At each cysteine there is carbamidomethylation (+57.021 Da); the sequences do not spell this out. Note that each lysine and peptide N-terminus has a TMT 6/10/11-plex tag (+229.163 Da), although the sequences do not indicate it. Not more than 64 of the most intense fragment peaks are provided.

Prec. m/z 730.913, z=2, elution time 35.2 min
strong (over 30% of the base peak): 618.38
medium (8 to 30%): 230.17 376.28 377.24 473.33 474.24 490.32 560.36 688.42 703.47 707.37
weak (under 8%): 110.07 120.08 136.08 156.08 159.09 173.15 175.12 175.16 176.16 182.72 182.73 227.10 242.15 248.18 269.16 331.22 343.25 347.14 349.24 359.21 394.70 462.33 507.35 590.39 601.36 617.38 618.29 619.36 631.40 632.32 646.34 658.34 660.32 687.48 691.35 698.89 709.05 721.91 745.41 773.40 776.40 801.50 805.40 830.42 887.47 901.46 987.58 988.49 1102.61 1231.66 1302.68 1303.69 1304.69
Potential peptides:
1. EDWLGASPK [99%]
Chemical formula: C61[13C]8H107N13[15N]2O19; Share of listed intensity explained: 39%; Measured neutral mass: 1459.811 Da
Labelled peaks:
230.17: tag ion
473.33: y2+
474.24: b2+
688.42: y5+
376.28: y1+
560.36: y3+
773.40: b4+
987.58: y7+
660.32: b3+
359.21: b1+
988.49: b7+
801.50: y6+
901.46: b6+
721.91: precursor-H2O++
830.42: b5+
631.40: y4+
242.15: internal LGA
331.22: a1+
1102.61: y8+
745.41: a4+
159.09: imm. W
632.32: a3+

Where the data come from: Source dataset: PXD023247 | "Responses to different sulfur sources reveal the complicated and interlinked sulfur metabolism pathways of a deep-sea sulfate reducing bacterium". The sample was sourced from Oceanidesulfovibrio marinus. Enzymatic digestion was performed using trypsin. Measured on Q Exactive Plus (HCD).